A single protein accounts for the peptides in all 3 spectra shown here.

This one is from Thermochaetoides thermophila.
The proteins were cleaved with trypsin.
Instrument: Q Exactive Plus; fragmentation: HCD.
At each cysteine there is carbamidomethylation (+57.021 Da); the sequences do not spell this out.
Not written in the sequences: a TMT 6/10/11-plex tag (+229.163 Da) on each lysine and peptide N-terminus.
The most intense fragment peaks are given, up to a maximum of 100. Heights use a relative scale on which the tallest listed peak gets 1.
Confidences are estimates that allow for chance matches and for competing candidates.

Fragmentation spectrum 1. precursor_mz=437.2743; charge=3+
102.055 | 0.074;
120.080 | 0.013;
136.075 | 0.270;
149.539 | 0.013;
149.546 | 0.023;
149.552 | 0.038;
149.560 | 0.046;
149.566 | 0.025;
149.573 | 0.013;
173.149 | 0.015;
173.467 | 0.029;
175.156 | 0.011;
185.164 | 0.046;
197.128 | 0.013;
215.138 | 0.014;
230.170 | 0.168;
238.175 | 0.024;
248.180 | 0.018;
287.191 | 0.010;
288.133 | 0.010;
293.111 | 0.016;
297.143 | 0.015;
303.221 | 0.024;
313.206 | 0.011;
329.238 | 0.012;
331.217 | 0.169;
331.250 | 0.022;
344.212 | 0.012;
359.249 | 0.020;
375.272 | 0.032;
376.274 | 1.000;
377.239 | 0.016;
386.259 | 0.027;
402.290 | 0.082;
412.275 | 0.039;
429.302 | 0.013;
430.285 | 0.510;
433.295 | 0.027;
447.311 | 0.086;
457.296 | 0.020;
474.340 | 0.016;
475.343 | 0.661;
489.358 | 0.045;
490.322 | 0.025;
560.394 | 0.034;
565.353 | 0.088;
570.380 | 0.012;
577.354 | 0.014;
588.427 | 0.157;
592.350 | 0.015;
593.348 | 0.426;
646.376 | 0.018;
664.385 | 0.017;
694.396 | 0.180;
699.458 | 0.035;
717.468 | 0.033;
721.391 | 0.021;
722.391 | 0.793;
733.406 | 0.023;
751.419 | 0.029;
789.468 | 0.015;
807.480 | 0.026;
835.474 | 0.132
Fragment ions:
m/z 102.055: immonium E
m/z 136.075: immonium Y
m/z 230.170: whole tag
m/z 238.175: y_2++
m/z 293.111: int. YE
m/z 303.221: a_1
m/z 331.217: b_1
m/z 359.249: y_1-NH3
m/z 376.274: y_1
m/z 402.290: a_2
m/z 412.275: b_2-H2O
m/z 430.285: b_2
m/z 475.343: y_2
m/z 565.353: a_3
m/z 588.427: y_3
m/z 593.348: b_3
m/z 694.396: a_4
m/z 699.458: y_4-H2O
m/z 717.468: y_4
m/z 722.391: b_4
m/z 807.480: a_5
m/z 835.474: b_5
Match: TVYELVK (99%)

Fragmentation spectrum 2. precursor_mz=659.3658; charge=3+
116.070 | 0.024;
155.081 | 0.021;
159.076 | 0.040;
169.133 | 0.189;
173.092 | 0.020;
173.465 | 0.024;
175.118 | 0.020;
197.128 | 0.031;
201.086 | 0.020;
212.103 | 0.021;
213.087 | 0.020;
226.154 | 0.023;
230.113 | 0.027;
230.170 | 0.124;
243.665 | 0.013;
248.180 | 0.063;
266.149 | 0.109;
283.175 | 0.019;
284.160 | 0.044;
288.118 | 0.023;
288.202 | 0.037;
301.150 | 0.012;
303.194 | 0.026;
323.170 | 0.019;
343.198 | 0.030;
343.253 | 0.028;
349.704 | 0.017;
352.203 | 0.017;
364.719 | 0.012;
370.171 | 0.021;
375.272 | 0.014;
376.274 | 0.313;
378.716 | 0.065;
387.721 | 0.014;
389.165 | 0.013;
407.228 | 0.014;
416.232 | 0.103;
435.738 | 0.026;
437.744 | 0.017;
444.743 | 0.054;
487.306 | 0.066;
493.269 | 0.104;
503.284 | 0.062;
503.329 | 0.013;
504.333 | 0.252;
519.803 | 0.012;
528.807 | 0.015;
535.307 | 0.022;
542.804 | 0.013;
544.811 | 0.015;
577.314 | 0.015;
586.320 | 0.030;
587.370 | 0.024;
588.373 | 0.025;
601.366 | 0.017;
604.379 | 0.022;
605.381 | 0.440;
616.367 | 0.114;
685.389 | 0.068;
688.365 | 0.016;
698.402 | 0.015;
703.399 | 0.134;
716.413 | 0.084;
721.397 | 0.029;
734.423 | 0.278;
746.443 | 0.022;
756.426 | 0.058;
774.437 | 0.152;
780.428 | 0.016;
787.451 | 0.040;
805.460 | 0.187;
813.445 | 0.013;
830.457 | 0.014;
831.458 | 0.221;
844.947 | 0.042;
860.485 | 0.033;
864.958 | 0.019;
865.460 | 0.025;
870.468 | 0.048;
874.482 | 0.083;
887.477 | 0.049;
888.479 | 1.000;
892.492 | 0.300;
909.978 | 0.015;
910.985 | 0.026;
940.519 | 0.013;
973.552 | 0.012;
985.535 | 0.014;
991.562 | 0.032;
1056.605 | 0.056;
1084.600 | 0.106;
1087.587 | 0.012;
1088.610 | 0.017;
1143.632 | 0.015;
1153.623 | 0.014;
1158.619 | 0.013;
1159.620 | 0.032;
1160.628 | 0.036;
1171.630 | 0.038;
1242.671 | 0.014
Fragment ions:
m/z 155.081: int. GP
m/z 159.076: int. SA
m/z 169.133: int. PV-CO
m/z 173.092: int. AE-CO
m/z 197.128: int. PV
m/z 201.086: int. AE
m/z 212.103: int. GGP
m/z 230.113: int. TQ
m/z 230.170: whole tag
m/z 266.149: int. PVS-H2O
m/z 284.160: int. PVS
m/z 288.118: int. SAE
m/z 303.194: y_3++
m/z 343.253: b_1
m/z 376.274: y_1
m/z 389.165: int. SAET
m/z 437.744: y_6-H2O++
m/z 487.306: y_2-NH3
m/z 503.284: b_2
m/z 504.333: y_2
m/z 544.811: y_8++
m/z 587.370: y_3-H2O
m/z 588.373: a_3
m/z 605.381: y_3
m/z 616.367: b_3
m/z 685.389: b_4-H2O
m/z 703.399: b_4
m/z 716.413: y_4-H2O
m/z 734.423: y_4
m/z 746.443: a_5
m/z 756.426: b_5-H2O
m/z 774.437: b_5
m/z 787.451: y_5-H2O
m/z 805.460: y_5
m/z 813.445: b_6-H2O
m/z 831.458: b_6
m/z 860.485: a_7
m/z 870.468: b_7-H2O
m/z 874.482: y_6-H2O
m/z 888.479: b_7
m/z 892.492: y_6
m/z 973.552: y_7-H2O
m/z 985.535: b_8
m/z 991.562: y_7
m/z 1056.605: a_9
m/z 1084.600: b_9
m/z 1088.610: y_8
m/z 1143.632: a_10
m/z 1153.623: b_10-H2O
m/z 1171.630: b_10
m/z 1242.671: b_11
Match: LCLSAGGPVSAETQK (99%)

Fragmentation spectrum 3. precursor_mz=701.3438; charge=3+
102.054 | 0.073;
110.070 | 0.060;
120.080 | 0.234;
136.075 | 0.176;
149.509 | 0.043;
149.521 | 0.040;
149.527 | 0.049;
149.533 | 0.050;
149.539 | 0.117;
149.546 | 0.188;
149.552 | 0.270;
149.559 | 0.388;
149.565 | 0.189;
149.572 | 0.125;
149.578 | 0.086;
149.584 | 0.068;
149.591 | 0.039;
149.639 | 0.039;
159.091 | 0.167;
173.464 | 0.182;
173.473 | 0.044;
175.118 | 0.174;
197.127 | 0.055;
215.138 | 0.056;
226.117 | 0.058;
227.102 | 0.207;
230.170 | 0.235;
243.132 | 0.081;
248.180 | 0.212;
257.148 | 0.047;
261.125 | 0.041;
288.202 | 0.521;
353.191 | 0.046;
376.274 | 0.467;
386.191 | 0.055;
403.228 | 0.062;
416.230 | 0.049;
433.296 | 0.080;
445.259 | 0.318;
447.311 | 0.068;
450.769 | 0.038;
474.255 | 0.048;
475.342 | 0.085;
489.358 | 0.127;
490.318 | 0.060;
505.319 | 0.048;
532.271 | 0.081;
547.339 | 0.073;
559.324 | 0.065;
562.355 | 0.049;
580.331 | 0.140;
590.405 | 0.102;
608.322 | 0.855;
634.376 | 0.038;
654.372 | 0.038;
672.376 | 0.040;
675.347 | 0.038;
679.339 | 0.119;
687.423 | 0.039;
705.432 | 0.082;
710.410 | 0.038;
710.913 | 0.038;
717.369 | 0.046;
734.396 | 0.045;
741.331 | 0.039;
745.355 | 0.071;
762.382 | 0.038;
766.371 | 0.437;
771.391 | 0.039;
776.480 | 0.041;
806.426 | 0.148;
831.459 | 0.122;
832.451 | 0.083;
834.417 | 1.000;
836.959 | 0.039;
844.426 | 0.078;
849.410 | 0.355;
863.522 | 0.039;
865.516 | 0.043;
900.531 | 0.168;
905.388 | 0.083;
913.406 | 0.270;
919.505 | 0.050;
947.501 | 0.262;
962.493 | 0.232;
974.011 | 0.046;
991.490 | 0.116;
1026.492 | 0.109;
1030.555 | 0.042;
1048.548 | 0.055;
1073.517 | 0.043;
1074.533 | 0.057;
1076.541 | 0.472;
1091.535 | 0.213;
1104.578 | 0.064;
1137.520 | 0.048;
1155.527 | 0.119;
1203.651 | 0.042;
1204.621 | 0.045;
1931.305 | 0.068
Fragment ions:
m/z 102.054: immonium E
m/z 120.080: immonium F
m/z 136.075: immonium Y
m/z 175.118: y_1
m/z 215.138: int. EI-CO
m/z 227.102: int. PE
m/z 230.170: whole tag
m/z 243.132: int. EI
m/z 261.125: int. YP
m/z 288.202: y_2
m/z 403.228: y_3
m/z 445.259: b_2
m/z 532.271: y_4
m/z 580.331: a_3
m/z 608.322: b_3
m/z 679.339: y_5
m/z 766.371: y_6
m/z 806.426: a_5
m/z 834.417: b_5
m/z 849.410: y_7-CH4SO
m/z 913.406: y_7
m/z 919.505: a_6
m/z 947.501: b_6
m/z 962.493: y_8-CH4SO
m/z 1026.492: y_8
m/z 1048.548: a_7
m/z 1076.541: b_7
m/z 1091.535: y_9-CH4SO
m/z 1137.520: y_9-H2O
m/z 1155.527: y_9
m/z 1204.621: y_10-CH4SO
Match: SQYPEIEIM[Oxidation]SFEDLR (99%)

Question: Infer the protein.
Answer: AMP-dependent synthetase/ligase domain-containing protein (CTHT_0030170, G0S3P9, Chaetomium thermophilum).

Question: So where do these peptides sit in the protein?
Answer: TVYELVK (54-60), SQYPEIEIMSFEDLR (229-243), LCLSAGGPVSAETQK (426-440).

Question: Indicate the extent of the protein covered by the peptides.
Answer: 37/694 residues (5%).